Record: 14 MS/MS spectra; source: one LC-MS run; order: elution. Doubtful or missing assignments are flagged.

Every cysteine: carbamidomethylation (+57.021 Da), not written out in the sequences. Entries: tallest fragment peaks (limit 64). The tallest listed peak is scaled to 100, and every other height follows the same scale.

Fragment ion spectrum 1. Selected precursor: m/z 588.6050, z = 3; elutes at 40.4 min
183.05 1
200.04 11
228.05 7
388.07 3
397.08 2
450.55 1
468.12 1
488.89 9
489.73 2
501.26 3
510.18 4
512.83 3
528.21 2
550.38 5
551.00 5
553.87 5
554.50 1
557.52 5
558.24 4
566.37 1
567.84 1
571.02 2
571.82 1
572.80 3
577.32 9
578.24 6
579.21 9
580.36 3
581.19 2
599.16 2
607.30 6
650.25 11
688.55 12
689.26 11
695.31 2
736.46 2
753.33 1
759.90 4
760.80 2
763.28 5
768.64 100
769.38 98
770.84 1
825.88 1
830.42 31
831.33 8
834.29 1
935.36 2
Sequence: NICYVITHGDAKDQ(+0.98)E
ID confidence: 75%
Also possible: NICYVITHGDAKDQE isolated at M+1 (5%)
A deamidated peptide is hard to tell from a heavier isotope of the unmodified one.
Fragment matches, assuming the first: 200.04 a2+, 228.05 b2+, 388.07 b3+, 579.21 b10-NH3++, 607.30 y11++, 650.25 b5+, 688.55 y12++, 759.90 y13-H2O++, 768.64 y13++

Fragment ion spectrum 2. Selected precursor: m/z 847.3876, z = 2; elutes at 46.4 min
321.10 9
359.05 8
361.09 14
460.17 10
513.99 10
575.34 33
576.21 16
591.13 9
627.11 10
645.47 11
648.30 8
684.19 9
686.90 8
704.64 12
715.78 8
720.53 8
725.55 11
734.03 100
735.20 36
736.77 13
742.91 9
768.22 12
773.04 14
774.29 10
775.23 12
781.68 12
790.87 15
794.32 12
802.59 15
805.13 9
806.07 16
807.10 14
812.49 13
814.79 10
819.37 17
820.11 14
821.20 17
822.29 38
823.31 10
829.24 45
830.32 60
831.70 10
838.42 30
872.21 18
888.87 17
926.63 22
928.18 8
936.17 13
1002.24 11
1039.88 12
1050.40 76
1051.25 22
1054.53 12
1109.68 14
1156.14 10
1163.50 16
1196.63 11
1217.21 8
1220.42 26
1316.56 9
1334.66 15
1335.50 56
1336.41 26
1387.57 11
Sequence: INMN(+0.98)GINNSSGMVDAR
ID confidence: 95%
Mods: deamidation on N4
Fragment matches: 359.05 b3+, 361.09 y3+, 460.17 y4+, 591.13 y5+, 627.11 b6-NH3+, 648.30 y6+, 734.03 y14++, 790.87 y15++, 822.29 y8+, 823.31 y8+ 13C, 838.42 precursor-H2O++, 872.21 b8+, 1050.40 y10+, 1051.25 y10+ 13C, 1163.50 y11+, 1220.42 y12+, 1316.56 b13-NH3+, 1335.50 y13+, 1336.41 y13+ 13C

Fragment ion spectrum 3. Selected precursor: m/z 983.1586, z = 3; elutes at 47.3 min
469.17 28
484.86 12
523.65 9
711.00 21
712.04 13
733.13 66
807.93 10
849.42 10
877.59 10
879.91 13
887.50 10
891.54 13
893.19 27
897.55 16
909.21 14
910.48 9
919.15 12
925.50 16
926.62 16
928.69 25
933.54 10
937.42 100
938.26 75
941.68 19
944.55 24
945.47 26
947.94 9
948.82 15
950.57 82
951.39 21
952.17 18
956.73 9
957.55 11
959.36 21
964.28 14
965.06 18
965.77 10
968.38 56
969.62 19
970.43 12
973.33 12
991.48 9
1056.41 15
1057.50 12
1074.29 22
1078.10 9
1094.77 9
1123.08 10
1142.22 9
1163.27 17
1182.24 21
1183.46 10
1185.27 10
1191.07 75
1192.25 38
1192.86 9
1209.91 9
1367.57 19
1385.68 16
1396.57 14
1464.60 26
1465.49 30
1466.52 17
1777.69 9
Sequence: RKDS(+79.97)PPLVTPPQSPPSSQPPAMTQAPR
ID confidence: 50%
Fragment matches: 469.17 b4-H3PO4+, 484.86 y9++, 733.13 y14++, 877.59 b17-H3PO4++, 926.62 b17++, 937.42 y18++, 941.68 b18-H3PO4++, 950.57 precursor-H3PO4+++, 968.38 y9+, 973.33 b8+, 1056.41 b9-H2O+, 1057.50 b9-H2O+ 13C, 1074.29 b9+ or b21-H3PO4++, 1123.08 b21++, 1191.07 y23++, 1367.57 y13+, 1385.68 b13-H3PO4+, 1396.57 b12+, 1464.60 y14+

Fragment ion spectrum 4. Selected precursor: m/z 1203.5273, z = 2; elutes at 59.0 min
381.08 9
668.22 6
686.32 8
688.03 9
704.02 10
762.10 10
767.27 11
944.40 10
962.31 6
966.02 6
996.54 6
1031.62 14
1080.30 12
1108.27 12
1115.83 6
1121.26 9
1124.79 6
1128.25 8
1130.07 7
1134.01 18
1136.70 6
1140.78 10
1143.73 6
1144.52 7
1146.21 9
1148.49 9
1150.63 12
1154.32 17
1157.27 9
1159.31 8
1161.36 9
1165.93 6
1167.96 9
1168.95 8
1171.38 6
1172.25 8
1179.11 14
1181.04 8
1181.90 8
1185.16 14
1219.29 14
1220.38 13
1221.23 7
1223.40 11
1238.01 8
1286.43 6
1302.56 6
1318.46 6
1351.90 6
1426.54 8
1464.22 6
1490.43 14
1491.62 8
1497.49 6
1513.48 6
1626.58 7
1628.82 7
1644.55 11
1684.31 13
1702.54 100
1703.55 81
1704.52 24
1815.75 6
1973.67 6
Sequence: SEEASSLPN(+0.98)GDVAGEAEGAAEGTEK
ID confidence: 85%
Mods: deamidation on N9
Fragment matches: 686.32 b7-H2O+, 688.03 y7-NH3+, 704.02 b7+, 762.10 y8+, 962.31 y10+, 1148.49 y12+, 1159.31 a12+, 1219.29 y13+, 1220.38 y13+ 13C, 1318.46 y14+, 1426.54 b15-H2O+, 1490.43 y16+, 1491.62 y16+ 13C, 1497.49 b16-H2O+, 1626.58 b17-H2O+, 1644.55 b17+, 1702.54 y18+, 1703.55 y18+ 13C, 1815.75 y19+

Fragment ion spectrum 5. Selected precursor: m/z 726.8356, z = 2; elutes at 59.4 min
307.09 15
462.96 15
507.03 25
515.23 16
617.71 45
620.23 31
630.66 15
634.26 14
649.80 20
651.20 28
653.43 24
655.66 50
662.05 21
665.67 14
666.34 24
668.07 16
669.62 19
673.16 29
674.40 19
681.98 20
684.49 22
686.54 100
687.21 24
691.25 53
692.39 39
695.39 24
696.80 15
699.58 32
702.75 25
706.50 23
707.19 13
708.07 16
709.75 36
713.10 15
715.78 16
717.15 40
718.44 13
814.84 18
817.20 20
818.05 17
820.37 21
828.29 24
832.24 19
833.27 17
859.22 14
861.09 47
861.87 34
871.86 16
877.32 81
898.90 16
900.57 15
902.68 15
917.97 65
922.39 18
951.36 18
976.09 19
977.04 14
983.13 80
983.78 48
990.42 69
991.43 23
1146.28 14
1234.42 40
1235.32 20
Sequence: AFN(+0.98)ELGEALAECK
ID confidence: 95%
Mods: deamidation on N3
Fragment matches: 307.09 y2+, 462.96 b4+, 507.03 y4+, 617.71 y11++, 620.23 y5+, 691.25 y6+, 820.37 y7+, 877.32 y8+, 990.42 y9+, 991.43 y9+ 13C, 1234.42 y11+, 1235.32 y11+ 13C

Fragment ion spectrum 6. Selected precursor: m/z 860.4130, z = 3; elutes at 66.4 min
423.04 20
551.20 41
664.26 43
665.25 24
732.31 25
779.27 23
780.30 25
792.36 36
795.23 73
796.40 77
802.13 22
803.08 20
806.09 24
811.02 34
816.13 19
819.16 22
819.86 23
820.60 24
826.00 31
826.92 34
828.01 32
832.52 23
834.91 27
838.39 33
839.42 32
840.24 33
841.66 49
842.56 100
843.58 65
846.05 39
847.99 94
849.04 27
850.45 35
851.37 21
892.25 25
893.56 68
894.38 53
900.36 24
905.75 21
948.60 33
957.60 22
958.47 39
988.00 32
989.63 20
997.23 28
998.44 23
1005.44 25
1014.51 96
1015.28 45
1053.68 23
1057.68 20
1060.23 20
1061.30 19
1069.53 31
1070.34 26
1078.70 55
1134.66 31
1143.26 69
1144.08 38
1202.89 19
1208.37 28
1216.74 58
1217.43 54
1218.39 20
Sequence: RIEGGSSNVFSM(+15.99)FEQTQIQEFK isolated at M+1
ID confidence: 85%
Mods: oxidation on M12
Fragment matches: 423.04 y3+, 551.20 y4+, 664.26 y5+, 665.25 y5+ 13C, 779.27 b14++, 792.36 y6+, 840.24 y13++, 893.56 y7+, 900.36 b9+, 1005.44 b18-H2O++, 1014.51 b18++, 1078.70 b19++, 1143.26 b20++, 1216.74 b21++

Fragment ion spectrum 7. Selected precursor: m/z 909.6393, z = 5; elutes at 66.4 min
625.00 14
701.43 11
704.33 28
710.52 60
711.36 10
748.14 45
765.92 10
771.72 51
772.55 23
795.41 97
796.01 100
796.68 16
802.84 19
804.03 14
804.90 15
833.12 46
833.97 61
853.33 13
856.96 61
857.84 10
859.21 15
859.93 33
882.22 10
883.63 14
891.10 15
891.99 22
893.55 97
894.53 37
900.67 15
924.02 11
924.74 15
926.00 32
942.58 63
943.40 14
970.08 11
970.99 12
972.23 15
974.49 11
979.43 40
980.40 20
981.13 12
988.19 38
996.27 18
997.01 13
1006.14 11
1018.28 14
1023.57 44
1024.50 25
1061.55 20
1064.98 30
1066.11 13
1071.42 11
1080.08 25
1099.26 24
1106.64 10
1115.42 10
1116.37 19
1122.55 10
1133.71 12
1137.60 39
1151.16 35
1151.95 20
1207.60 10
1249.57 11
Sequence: RHEAFESDLAAHQ(+0.98)DRVEHIAALAQELNELDYHEAASVNSR isolated at M+1
ID confidence: 65%
Also possible: RHEAFESDLAAHQDRVEHIAALAQELN(+0.98)ELDYHEAASVNSR isolated at M+1 (20%)
Fragment matches, assuming the first: 704.33 y7+, 802.84 y14++, 804.90 b14++, 833.12 y8+, 856.96 b23+++ or b7+, 970.08 y9+, 972.23 b8+, 997.01 b17++, 1137.60 b30+++, 1151.16 y21++, 1207.60 y22++, 1249.57 b22++

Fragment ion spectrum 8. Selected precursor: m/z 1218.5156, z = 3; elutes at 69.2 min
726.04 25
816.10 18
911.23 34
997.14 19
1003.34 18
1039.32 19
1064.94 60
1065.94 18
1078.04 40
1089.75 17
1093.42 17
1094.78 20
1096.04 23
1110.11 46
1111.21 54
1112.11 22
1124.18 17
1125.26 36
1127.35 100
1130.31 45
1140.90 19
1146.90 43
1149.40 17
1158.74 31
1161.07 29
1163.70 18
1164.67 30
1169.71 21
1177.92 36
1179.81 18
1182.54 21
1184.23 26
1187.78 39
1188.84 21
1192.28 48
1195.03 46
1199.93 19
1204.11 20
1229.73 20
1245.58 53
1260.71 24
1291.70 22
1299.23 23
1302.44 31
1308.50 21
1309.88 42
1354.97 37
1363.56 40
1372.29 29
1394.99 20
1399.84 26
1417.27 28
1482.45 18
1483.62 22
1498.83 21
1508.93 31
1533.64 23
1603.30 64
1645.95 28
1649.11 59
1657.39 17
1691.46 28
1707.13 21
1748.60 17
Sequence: YEGTWNNGLQDGYGTETYADGGTYQGQFTN(+0.98)GMR isolated at M+1
ID confidence: 80%
Fragment matches: 911.23 y8+, 1039.32 y9+, 1078.04 y20++, 1146.90 b21++, 1163.70 b10+, 1187.78 y22++, 1245.58 y23++, 1309.88 y24++, 1394.99 y26++, 1508.93 y28++, 1645.95 b30++

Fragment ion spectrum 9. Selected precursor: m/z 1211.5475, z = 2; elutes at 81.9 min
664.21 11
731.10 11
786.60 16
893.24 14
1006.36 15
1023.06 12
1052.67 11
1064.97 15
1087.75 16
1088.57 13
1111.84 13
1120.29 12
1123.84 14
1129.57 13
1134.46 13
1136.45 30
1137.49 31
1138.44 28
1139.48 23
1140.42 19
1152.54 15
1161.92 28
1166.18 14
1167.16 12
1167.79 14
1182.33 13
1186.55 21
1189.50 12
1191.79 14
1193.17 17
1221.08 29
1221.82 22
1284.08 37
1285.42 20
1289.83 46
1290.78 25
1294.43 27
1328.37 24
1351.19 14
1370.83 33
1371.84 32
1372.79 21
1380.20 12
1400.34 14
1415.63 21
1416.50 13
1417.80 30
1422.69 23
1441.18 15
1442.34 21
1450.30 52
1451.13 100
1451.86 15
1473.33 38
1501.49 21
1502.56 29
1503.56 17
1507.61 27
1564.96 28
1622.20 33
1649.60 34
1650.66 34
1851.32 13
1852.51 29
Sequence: AGAEGSSNVFSMFDQ(+0.98)TQIQEFK
ID confidence: 55%
Also possible: AGAEGSSNVFSMFDQTQ(+0.98)IQEFK (15%)
Positional isomers that this scan does not fully resolve.
Fragment matches, assuming the first: 664.21 y5+, 893.24 y7+, 1111.84 y19++, 1120.29 b12-H2O+ or y9-NH3+, 1137.49 y9+, 1285.42 b13+, 1400.34 b14+, 1415.63 y11+, 1416.50 y11+ 13C, 1502.56 y12+, 1503.56 y12+ 13C, 1649.60 y13+, 1650.66 y13+ 13C

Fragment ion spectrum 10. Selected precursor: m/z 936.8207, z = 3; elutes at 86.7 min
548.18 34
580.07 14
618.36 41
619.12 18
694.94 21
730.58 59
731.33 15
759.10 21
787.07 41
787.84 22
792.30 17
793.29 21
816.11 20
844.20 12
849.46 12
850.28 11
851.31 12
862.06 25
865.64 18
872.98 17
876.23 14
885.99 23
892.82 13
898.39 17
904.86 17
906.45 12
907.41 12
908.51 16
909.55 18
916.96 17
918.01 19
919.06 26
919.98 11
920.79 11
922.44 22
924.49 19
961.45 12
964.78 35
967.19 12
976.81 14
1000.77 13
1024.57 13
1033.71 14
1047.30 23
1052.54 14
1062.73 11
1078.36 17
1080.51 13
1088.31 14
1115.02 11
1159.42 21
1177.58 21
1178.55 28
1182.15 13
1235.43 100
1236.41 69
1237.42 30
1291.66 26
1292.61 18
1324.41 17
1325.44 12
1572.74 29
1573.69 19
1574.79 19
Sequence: LPIPDSQVLTINPALPVEDAAEDYAR isolated at M+1
ID confidence: 55%
Fragment matches: 618.36 y11++, 694.94 b13++, 730.58 b14++, 759.10 y14++, 787.07 b15++, 816.11 y15++, 1033.71 b20-H2O++, 1078.36 b21++, 1177.58 b11+, 1235.43 y11+, 1236.41 y11+ 13C, 1291.66 b12+, 1292.61 b12+ 13C, 1572.74 b15+, 1573.69 b15+ 13C

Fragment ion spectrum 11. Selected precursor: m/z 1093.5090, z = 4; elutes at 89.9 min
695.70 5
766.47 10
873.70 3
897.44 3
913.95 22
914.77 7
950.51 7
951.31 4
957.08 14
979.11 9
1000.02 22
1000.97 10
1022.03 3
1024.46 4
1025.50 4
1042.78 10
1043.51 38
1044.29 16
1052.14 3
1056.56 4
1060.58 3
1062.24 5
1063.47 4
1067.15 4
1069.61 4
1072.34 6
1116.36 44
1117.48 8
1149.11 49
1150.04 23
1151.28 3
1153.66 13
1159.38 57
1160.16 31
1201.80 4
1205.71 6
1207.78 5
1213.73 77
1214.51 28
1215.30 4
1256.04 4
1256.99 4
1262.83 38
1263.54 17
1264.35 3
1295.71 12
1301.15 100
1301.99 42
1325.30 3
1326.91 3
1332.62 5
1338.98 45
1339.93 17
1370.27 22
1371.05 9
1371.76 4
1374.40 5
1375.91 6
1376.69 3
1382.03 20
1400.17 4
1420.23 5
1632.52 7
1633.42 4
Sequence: LN(+0.98)EIDFYEAFMEEPMTIPDKPNSEEEIVSFVEEHRR
ID confidence: 70%
Also possible: LNEIDFYEAFMEEPMTIPDKPNSEEEIVSFVEEHRR isolated at M+1 (10%)
A deamidated peptide is hard to tell from a heavier isotope of the unmodified one.
Fragment matches, assuming the first: 766.47 y19+++, 913.95 y23+++, 957.08 y24+++, 979.11 y16++, 1000.02 y25+++, 1043.51 y26+++ or y17++, 1116.36 y28+++, 1149.11 y19++, 1159.38 y29+++, 1205.71 y20++, 1213.73 y30+++, 1256.04 y21++, 1262.83 y31+++, 1301.15 y32+++, 1338.98 y33+++, 1370.27 y23++, 1382.03 y34+++

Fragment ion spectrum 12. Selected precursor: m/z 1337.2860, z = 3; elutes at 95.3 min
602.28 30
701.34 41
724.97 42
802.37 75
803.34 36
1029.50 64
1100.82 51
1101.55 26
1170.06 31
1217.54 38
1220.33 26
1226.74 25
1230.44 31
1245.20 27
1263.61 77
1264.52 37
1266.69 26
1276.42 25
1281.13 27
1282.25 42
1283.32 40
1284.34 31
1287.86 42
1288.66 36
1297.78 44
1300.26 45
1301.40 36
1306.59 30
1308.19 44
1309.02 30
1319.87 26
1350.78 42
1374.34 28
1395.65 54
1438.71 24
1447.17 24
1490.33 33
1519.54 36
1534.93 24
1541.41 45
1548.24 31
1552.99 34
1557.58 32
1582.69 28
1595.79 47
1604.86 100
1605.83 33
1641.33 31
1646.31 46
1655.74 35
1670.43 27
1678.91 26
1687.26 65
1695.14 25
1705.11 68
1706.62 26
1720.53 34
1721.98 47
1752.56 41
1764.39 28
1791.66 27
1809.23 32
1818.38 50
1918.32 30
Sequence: SPKPEEWTMENN(+0.98)PSYTYYAYYMYANITVLNSLR
ID confidence: 30%
Also possible: SPKPEEWTMEN(+0.98)NPSYTYYAYYMYANITVLNSLR (30%); SPKPEEWTMENNPSYTYYAYYMYAN(+0.98)ITVLNSLR (5%); SPKPEEWTMENNPSYTYYAYYMYANITVLNSLR isolated at M+1 (5%)
Fragment matches, assuming the first: 602.28 y5+, 701.34 y6+, 802.37 y7+, 803.34 y7+ 13C, 1029.50 y9+, 1226.74 b20++ or y20-NH3++, 1263.61 y11+, 1264.52 y11+ 13C, 1308.19 y32+++ or b21++, 1374.34 b22++, 1548.24 b25++, 1557.58 y13+, 1604.86 b26++, 1705.11 b28++, 1791.66 b15+, 1818.38 b30++, 1918.32 b32++

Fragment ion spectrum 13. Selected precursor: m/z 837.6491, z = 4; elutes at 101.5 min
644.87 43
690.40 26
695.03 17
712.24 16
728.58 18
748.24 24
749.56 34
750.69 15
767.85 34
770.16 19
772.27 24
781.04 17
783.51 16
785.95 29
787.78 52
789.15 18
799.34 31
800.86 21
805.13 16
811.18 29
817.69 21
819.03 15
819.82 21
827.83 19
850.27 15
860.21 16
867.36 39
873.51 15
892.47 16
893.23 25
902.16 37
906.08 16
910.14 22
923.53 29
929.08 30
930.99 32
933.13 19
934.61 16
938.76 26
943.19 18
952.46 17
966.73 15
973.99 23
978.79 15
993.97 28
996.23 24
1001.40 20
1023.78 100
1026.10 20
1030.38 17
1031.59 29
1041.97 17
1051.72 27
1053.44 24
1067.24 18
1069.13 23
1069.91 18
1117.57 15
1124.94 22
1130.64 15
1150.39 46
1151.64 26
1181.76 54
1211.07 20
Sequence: FMPIMQWLYFDALECLPEDKEALTEEK isolated at M+1
ID confidence: 55%
Fragment matches: 644.87 y11++, 690.40 y6+, 748.24 b6+, 867.36 y21+++, 1023.78 y25+++, 1069.13 y18++, 1150.39 y19++

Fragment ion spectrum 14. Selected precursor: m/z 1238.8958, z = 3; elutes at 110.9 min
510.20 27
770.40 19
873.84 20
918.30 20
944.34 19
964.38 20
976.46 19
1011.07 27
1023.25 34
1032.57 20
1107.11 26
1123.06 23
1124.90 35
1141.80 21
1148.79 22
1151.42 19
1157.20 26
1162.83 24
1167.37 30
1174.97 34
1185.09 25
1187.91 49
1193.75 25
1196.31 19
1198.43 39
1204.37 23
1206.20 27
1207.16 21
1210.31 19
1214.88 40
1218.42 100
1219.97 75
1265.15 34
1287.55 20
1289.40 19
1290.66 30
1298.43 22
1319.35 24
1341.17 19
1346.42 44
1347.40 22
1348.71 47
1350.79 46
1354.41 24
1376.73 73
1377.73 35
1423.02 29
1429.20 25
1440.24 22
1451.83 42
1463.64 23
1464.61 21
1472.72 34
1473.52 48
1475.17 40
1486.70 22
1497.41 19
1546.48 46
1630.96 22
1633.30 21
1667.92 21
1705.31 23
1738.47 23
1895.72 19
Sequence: FMLNGALTIGTMDGANVEMAEEAGEEN(+0.98)FFIFGMR isolated at M+1
ID confidence: 55%
Also possible: FMLN(+0.98)GALTIGTMDGANVEMAEEAGEENFFIFGMR isolated at M+1 (20%); FMLN(+0.98)GALTIGTMDGAN(+0.98)VEMAEEAGEENFFIFGMR (5%)
Fragment matches, assuming the first: 510.20 y4+, 770.40 y6+, 1032.57 y8+, 1148.79 b22++, 1174.97 y21++, 1290.66 y10+, 1298.43 y23++, 1348.71 y24++, 1463.64 b28-H2O++, 1472.72 b28++, 1546.48 b29++

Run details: Protease for the digest: trypsin. Fragmentation mode: CID. Fragment tolerance: 0.5 m/z.